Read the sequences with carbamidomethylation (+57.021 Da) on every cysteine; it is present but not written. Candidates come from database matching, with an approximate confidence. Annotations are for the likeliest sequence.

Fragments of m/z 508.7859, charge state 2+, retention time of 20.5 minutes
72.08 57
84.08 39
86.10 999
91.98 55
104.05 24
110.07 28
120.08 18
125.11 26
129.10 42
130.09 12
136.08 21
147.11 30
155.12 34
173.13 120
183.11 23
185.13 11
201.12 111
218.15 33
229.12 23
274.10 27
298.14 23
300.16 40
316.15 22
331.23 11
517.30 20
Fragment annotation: 86.10: L/I immonium, 173.13: a2, 201.12: b2, 129.10: y1-H2O, 300.16: internal-DAI, 84.08: K-NH3 immonium, 218.15: y2, 147.11: y1, 274.10: internal-SDA, 298.14: b3-H2O, 229.12: internal-DI, 183.11: b2-H2O, 316.15: b3, 517.30: y5, 130.09: y1-NH3, 185.13: internal-AI, 331.23: y3
Leading candidate: LSDAIADIAK
Probability: 99%
Modifications: none
Chemical formula: C44H77N11O16
Precursor mass error: +2.2 ppm
Matched intensity: 86%
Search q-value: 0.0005
Source protein: Chaperone SurA (surA, A0ABR9Z609)
Residues: 98-107
Species: Vibrio anguillarum
Measured neutral mass: 1015.557 Da
Order not shown by the fragments: L1-S2, A4-I5, A6-D7

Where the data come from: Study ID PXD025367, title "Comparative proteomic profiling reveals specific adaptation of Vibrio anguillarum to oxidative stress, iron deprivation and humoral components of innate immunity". In terms of species, the sample is from Vibrio anguillarum. The proteins were cleaved with trypsin. Acquired on Q Exactive with HCD.